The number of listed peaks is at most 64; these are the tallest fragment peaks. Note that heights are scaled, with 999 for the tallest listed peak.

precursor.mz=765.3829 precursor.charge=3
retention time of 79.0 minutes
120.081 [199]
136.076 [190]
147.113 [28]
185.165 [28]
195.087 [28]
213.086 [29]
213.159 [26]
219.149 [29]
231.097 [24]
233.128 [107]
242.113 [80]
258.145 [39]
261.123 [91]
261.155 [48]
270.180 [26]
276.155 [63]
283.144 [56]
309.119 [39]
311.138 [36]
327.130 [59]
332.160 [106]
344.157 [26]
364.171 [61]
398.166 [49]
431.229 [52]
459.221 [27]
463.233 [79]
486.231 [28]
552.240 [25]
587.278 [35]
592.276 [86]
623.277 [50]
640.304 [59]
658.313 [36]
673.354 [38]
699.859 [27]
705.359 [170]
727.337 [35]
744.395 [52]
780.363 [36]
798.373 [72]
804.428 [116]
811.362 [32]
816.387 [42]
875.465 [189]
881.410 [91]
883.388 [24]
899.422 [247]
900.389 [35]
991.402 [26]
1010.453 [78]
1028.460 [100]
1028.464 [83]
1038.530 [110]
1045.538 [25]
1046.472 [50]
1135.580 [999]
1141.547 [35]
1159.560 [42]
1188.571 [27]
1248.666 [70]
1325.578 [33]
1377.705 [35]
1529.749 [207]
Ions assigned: 147.113 y1 +K, 261.155 y3 +GG, 463.233 y5 +AM, 592.276 y6 +E, 705.359 y7 +L, 804.428 y8 +V, 875.465 y9 +A, 1038.530 y10 +Y, 1135.580 y11 +P, 1248.666 y12 +L, 1377.705 y13 +E, 344.157 b3 +QSQ, 486.231 b5 +AA, 587.278 b6 +T, 658.313 b7 +A, 816.387 b9 +SA, 1046.472 b11 +TE, 1159.560 b12 +L, 327.130 b3-NH3, 398.166 b4-NH3, 640.304 b7-H2O, 727.337 b8-H2O, 798.373 b9-H2O, 899.422 b10-H2O, 1028.464 b11-H2O, 1141.547 b12-H2O, 185.165 VL-CO internal, 213.086 TE-H2O internal, 213.159 VL internal, 231.097 TE internal, 233.128 PY-CO internal, 261.123 PY internal, 332.160 PYA internal, 431.229 PYAV internal, 673.354 PYAVLE internal, 136.076 imm(Y)
Sequence: QSQAATASATELPYAVLEAMGGK (prob. 99%)
Modified residues: none
Error: +0.4 ppm
Matched intensity: 69%
Observed mass: 2293.127 Da
Stretches of unproven order: Q1-Q3, S8-A9, A19-M20

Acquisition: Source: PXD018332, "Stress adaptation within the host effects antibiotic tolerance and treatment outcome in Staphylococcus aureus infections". Sampled organism(s): Staphylococcus aureus. Experimental condition: extract: insoluble protein fraction, trypsin digest. Enzyme used for proteolysis: trypsin. MS instrument: Q Exactive.